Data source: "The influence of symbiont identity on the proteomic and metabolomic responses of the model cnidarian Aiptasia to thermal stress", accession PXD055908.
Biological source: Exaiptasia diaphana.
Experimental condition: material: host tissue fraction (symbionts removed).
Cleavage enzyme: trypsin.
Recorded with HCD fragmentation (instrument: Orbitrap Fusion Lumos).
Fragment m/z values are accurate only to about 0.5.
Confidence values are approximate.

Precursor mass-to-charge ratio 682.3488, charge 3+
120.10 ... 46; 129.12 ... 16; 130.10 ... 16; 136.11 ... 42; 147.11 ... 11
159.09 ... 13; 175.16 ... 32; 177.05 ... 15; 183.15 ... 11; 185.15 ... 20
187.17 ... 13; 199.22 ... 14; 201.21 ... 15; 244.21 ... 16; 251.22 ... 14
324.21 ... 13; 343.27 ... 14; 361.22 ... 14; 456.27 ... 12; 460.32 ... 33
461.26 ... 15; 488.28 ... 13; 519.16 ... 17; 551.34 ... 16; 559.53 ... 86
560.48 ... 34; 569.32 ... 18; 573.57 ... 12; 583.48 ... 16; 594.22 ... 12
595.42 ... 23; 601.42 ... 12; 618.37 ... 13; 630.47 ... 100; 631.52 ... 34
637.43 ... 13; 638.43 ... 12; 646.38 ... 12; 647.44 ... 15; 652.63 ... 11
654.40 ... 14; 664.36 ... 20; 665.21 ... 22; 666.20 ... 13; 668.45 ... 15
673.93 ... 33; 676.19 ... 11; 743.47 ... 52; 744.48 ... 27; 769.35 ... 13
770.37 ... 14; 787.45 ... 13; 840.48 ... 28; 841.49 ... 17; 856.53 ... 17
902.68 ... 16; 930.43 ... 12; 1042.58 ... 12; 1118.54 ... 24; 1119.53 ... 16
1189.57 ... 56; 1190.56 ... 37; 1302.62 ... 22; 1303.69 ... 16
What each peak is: 175.16: y1, 361.22: y3, 460.32: y4, 630.47: y6, 743.47: y7, 856.53: y8, 1042.58: y10, 251.22: b2, 769.35: b6, 840.48: b7, 1118.54: b9, 1189.57: b10, 595.42: b10++, 1302.62: b11, 343.27: y3-H2O, 559.53: y5 or b9++, 136.11: immonium Y, 631.52: y6 iso1, 744.48: y7 iso1, 841.49: b7 iso1, 1119.53: b9 iso1, 1190.56: b10 iso1, 1303.69: b11 iso1
Top candidate: LHPYEEAYDALLAVVADR
Match confidence: 0.99
Also possible: none
Formula: C93H141N23O29
Theoretical neutral mass: 2044.0266 Da
Mass error: -1.0 ppm
Matched intensity: 53%
Cleavages seen: 11 of 17
Observed mass: 2044.025 Da